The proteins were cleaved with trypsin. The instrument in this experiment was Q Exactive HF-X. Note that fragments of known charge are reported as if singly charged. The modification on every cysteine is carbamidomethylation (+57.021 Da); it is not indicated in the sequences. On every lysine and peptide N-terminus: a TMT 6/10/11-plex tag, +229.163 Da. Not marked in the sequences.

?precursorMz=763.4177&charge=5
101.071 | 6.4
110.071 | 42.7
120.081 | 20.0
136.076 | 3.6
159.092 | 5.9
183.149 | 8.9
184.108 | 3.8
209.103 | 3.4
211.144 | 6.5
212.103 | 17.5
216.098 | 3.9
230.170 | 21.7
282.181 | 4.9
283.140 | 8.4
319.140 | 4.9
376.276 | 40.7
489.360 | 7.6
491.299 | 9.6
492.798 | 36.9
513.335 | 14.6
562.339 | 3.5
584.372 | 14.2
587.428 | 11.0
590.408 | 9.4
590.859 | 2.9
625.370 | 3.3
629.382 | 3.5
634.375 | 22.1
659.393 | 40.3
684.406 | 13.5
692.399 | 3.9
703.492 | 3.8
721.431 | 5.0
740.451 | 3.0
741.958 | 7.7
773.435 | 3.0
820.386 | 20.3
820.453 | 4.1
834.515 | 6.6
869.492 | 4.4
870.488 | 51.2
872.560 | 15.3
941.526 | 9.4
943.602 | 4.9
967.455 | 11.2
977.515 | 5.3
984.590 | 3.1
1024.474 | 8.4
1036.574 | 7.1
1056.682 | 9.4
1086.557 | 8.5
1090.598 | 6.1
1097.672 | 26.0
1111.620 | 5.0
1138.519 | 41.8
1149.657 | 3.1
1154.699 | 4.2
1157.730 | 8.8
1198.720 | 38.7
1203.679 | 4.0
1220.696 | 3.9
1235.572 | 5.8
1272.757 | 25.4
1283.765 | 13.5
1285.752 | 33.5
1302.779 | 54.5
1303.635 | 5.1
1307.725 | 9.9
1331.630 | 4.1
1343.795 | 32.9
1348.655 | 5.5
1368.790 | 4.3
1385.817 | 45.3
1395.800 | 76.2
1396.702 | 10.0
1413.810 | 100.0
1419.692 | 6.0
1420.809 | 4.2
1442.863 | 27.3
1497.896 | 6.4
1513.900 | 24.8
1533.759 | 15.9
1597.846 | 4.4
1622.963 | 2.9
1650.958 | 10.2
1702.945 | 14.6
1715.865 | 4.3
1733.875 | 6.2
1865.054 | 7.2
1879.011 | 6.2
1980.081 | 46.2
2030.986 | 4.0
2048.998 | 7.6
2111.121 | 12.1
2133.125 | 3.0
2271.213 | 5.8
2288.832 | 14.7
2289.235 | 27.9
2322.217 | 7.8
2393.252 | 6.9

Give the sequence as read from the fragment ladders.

The precursor appears at m/z 763.4177 with charge 5+; its neutral mass is 3812.052 Da.

With water plus a proton (19.018) as the starting point, the y ladder from the C-terminus reads:
y1 376.276: +357.258 = K(+229.16)
y2 513.335: +137.059 = H
y3 584.372: +71.037 = A
y4 721.431: +137.059 = H
y5 834.515: +113.084 = L/I
y7 1036.574: +202.059 = a gap, perhaps A + M, or D + S
y8 1149.657: +113.083 = L/I
y9 1220.696: +71.039 = A
y10 1307.725: +87.029 = S
y11 1420.809: +113.084 = L/I
y ion 1702.945: +282.136 = an unresolved gap
Going from the last y ion to the whole peptide (MH+): 2110.11 = an unresolved gap

The b series is read from the N-terminus and starts from a proton (1.007):
b1 587.428: +586.421 = K(+229.16) with the terminal +229.16
b ion 872.560: +285.132 = a gap, perhaps E + R, or V + W
b ion 943.602: +71.042 = A
b ion 1056.682: +113.080 = L/I
b ion 1157.730: +101.048 = T
b ion 1272.757: +115.027 = a gap consistent with D
b ion 1343.795: +71.038 = A
b ion 1442.863: +99.068 = V
b ion 1513.900: +71.037 = A
b ion 1650.958: +137.058 = H
b ion 1865.054: +214.096 = a gap, perhaps D + V
b ion 1980.081: +115.027 = D
b ion 2111.121: +131.040 = M
b ion 2322.217: +211.096 = a gap, perhaps N + P
b ion 2393.252: +71.035 = A

These singly charged ions give only part of the sequence: K{285.132}ALT{115.027}AVAH{214.096}DM{211.096}ALSAL{202.059}LHAHK. L stands for leucine or isoleucine, which have the same mass.

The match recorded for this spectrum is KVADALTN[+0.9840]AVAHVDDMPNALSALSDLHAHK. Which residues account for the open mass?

Gap 285.132 -> VAD (285.132)
Gap 115.027 -> N[+0.9840] (115.027)
Gap 214.096 -> VD (214.095)
Gap 211.096 -> PN (211.096)
Gap 202.059 -> SD (202.059)
Whole peptide: calculated 3812.050 Da, measured 3812.052.

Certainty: 99%
Peak annotations: 110.07 -> imm H; 230.17 -> tag ion; 283.14 -> internal PNA; 376.28 -> y1; 513.34 -> y2; 584.37 -> y3; 587.43 -> b1; 721.43 -> y4; 834.52 -> y5; 872.56 -> b4; 943.60 -> b5; 1036.57 -> y7; 1056.68 -> b6; 1149.66 -> y8; 1157.73 -> b7; 1203.68 -> y9-NH3; 1220.70 -> y9; 1272.76 -> b8; 1307.73 -> y10; 1343.80 -> b9; 1420.81 -> y11; 1442.86 -> b10; 1513.90 -> b11; 1622.96 -> a12; 1650.96 -> b12; 1702.95 -> y14; 1865.05 -> b14; 1980.08 -> b15; 2111.12 -> b16; 2322.22 -> b18; 2393.25 -> b19